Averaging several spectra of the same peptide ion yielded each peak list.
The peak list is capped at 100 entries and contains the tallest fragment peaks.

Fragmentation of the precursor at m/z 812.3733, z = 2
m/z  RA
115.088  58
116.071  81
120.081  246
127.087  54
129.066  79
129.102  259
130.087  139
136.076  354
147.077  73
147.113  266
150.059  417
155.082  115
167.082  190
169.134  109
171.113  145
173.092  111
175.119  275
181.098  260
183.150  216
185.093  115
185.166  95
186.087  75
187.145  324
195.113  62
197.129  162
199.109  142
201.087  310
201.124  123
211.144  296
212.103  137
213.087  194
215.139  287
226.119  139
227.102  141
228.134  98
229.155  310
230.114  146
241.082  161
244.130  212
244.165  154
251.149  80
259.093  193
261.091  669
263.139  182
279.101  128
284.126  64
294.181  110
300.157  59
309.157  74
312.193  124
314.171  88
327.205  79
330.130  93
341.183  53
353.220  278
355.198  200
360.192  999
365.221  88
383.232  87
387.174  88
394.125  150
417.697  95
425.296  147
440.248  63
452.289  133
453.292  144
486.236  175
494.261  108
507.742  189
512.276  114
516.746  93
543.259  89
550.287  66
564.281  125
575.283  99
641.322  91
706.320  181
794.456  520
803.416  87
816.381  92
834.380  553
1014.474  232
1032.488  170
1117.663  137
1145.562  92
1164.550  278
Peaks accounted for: imm Y = 136.08, y1 = 150.06, int AVG = 228.13, y2-H2O = 261.09, y2 = 279.10, int PTL-H2O = 294.18, int PTL = 312.19, int LAE = 314.17, int AEE = 330.13, int PSAV = 355.20, int PTLA = 383.23, b4 = 387.17, int QPTL = 440.25, b5 = 486.24, int PTLAE = 512.28, b6 = 543.26, int PSAVGY = 575.28, int PTLAEE = 641.32, b7 = 706.32, b8-H2O = 816.38, b8 = 834.38, b10-H2O = 1014.47, b10 = 1032.49, b11 = 1145.56
First choice: MPSAVGYQPTLAEEM
Conf.: near certain, 99%
Alternative assignments: none close
Calculated monoisotopic mass: 1622.7320 Da
Species: Escherichia coli

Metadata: Taxonomy: Escherichia coli. Peptides were fragmented with HCD.